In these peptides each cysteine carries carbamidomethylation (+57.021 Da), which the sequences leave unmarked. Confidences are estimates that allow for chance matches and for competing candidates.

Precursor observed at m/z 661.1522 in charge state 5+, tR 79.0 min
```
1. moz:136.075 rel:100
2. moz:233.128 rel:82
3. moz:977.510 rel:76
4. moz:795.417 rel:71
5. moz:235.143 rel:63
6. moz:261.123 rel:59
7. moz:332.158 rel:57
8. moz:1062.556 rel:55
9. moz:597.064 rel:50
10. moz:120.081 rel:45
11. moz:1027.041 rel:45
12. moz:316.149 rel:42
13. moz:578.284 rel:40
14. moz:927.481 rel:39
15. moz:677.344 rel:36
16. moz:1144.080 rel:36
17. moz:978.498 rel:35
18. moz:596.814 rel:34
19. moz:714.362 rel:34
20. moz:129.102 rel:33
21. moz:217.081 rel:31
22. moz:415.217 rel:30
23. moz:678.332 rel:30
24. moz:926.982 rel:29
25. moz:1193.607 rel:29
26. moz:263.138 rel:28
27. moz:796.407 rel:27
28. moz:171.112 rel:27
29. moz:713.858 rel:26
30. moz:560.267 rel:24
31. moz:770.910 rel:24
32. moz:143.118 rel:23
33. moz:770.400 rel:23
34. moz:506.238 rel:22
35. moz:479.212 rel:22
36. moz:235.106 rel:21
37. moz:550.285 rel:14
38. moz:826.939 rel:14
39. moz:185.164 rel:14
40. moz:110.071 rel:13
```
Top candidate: YVSEVVIGAPYAVTAELLSHFKVDLVCHGK [strong]
Modified residues: only the fixed ones; Molecular formula: C152H237N37O43S; Bonds covered: 14 of 29; Protein match: Ethanolamine-phosphate cytidylyltransferase (PCYT2, Q99447); Protein's organism: Homo sapiens
Assignments:
imm. H: 110.071
imm. F: 120.081
y1-H2O: 129.102
imm. Y: 136.075
internal-IG-CO: 143.118
internal-IG: 171.112
internal-SE: 217.081
internal-PY-CO: 233.128
internal-YA: 235.106
a2: 235.143
internal-PY: 261.123
b2: 263.138
internal-VSE: 316.149
b3-H2O: 332.158
internal-VSEV: 415.217
b4: 479.212
a5: 550.285
b5-H2O: 560.267
b5: 578.284
b6: 677.344
y12²⁺: 713.858
y12²⁺+i: 714.362
y13²⁺: 770.400
y21³⁺: 795.417
y14²⁺: 826.939
y16²⁺: 926.982
y8: 927.481
y17²⁺: 977.510
y18²⁺: 1027.041
y19²⁺: 1062.556
y20²⁺: 1144.080

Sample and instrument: Species of origin: Homo sapiens. The sample: material: ejaculated spermatozoa. Protease for the digest: trypsin. Note that fragmentation was by HCD.